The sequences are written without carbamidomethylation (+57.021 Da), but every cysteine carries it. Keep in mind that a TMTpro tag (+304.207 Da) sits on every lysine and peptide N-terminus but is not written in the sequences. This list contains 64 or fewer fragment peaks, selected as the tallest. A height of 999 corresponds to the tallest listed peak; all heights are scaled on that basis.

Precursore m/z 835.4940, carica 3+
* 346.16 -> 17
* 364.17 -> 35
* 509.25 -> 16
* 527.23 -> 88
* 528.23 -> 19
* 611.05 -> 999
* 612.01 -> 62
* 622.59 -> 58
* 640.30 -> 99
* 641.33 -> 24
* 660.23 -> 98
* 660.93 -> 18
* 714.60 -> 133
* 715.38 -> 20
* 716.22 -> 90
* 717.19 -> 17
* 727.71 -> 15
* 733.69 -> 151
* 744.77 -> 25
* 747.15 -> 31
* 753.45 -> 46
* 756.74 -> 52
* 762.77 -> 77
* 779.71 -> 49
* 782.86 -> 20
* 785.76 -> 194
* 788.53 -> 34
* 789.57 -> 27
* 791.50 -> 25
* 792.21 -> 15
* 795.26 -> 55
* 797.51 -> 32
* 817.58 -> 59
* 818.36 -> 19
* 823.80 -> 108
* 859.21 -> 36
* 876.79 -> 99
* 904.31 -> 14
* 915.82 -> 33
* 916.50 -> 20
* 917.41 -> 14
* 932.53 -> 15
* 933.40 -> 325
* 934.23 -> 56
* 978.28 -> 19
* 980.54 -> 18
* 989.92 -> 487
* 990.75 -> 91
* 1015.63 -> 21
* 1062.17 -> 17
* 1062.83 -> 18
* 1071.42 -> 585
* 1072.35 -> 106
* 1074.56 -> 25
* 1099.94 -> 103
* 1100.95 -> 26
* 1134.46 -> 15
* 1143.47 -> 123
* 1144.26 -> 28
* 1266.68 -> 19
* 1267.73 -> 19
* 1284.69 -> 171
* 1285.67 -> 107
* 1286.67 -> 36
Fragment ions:
364.17: y4
527.23: y5
640.30: y6
753.45: y7
916.50: y8
1074.56: y10
1284.69: y12
859.21: y13++
915.82: y14++
1015.63: y16++
788.53: b5
611.05: b6++
716.22: b8++
744.77: b9++
795.26: b10++
876.79: b11++
933.40: b12++
989.92: b13++
1071.42: b14++
1099.94: b15++
1143.47: b16++
528.23: y5 13C
641.33: y6 13C
917.41: y8 13C
1285.67: y12 13C
Candidate sequences:
1) GLSLLKPLGTYILYGSSN: 99%
Chemical formula: C104[13C]14H192N22[15N]4O32 | Matched intensity: 67% | Backbone bonds with an ion: 13 of 17 | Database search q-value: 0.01 | Taxon: Homo sapiens | Measured neutral mass: 2503.460 Da

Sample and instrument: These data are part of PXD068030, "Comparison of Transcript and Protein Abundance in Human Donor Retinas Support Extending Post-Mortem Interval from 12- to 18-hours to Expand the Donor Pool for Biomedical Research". This sample is of Homo sapiens origin. The sample: material: retina (macular punch inferior to fovea); mixed in multiplex: post-mortem interval 12 h and 18 h, 7 donors; fraction: high pH fraction 50% acetonitrile. Cleaved with trypsin. MS instrument: Orbitrap Eclipse | fragmentation: CID. Expect fragment mass errors of up to 0.5 m/z.